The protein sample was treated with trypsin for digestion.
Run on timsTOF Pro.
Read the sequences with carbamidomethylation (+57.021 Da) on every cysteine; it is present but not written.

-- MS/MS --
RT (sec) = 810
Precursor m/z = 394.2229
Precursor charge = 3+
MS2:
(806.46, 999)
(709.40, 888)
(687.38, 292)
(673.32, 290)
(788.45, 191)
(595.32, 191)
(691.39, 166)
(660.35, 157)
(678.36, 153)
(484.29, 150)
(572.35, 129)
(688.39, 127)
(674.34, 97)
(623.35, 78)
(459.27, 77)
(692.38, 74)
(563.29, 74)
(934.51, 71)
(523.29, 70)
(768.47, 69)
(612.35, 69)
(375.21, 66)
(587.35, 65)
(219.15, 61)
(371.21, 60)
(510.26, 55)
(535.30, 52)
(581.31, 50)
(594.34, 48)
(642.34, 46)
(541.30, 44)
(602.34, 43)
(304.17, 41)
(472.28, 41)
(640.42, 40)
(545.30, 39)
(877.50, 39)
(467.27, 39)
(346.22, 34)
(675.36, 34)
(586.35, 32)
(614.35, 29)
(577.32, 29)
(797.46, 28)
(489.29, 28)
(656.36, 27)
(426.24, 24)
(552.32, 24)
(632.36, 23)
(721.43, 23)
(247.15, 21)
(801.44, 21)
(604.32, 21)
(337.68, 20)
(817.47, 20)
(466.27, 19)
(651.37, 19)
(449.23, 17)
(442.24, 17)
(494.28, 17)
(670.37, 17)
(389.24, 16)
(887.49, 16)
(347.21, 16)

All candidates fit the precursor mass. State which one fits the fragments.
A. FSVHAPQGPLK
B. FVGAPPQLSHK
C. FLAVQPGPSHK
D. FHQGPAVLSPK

B, sequence FVGAPPQLSHK. Ion matches (b and y): 0 for A, 8 for B, 1 for C and 1 for D.

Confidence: near certain, 99%
Fragment annotation:
* 806.46 = y7
* 709.40 = y6
* 788.45 = y7-H2O
* 595.32 = y5-NH3
* 691.39 = y6-H2O
* 660.35 = int. PPQLSH
* 484.29 = y4
* 692.38 = y6-NH3
* 563.29 = int. PQLSH
* 934.51 = y9
* 523.29 = int. PPQLS
* 612.35 = y5
* 219.15 = a2
* 371.21 = y3
* 594.34 = y5-H2O
* 304.17 = b3
* 877.50 = y8
* 426.24 = int. PQLS